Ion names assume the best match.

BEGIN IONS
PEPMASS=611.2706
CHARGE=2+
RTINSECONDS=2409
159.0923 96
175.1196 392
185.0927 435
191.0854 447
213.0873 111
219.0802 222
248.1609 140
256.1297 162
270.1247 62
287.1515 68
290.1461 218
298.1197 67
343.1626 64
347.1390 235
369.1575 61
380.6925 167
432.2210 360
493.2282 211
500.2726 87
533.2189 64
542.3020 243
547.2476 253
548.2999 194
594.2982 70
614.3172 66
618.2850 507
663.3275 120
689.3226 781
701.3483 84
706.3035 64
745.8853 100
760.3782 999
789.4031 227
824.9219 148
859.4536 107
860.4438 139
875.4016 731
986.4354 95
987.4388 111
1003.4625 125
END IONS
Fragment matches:
159.0923 → imm W
175.1196 → y1
191.0854 → a2
219.0802 → b2
290.1461 → y2
347.1390 → b3
432.2210 → y4
493.2282 → y9-H2O 2+
533.2189 → b4
547.2476 → y5
618.2850 → y6
689.3226 → y7
875.4016 → y8
986.4354 → y9-NH3
987.4388 → y9-NH3 isotope
1003.4625 → y9
Possible sequences:
1. SMQWAADAADR 0.99
Calculated mass: 1220.5244 Da; Mass error: +1.8 ppm; Explained intensity: 55%; Bonds covered: 8 of 10; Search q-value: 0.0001

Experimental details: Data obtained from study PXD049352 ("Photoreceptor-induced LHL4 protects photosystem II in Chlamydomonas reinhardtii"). Species: Chlamydomonas reinhardtii. For digestion, trypsin was used. MS used: Orbitrap Exploris 480.